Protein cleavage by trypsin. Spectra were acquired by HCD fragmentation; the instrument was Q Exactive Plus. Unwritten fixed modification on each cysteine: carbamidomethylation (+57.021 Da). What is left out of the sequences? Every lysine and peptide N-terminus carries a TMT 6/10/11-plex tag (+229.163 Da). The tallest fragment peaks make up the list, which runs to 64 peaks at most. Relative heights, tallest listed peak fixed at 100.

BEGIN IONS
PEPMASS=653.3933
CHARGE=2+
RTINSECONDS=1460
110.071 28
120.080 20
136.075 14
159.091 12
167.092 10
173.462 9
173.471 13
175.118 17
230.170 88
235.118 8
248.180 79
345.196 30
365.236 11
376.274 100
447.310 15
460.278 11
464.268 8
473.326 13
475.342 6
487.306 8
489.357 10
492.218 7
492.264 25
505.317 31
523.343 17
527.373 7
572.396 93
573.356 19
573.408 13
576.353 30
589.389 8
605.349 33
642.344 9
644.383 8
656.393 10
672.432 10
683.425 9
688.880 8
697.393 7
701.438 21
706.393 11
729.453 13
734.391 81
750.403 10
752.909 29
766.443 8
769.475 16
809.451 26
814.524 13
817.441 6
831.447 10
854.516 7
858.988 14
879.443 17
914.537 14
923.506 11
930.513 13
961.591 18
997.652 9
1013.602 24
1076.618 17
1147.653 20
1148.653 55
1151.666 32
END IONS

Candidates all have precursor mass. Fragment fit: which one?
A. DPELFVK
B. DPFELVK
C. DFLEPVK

(C)

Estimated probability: 99%
Ion assignments:
120.080  immonium F
230.170  whole tag
345.196  b1
376.274  y1
464.268  a2
475.342  y2
492.264  b2
572.396  y3
605.349  b3
644.383  parent-H2O++
683.425  y4-H2O
701.438  y4
706.393  a4
734.391  b4
814.524  y5
831.447  b5
930.513  b6
961.591  y6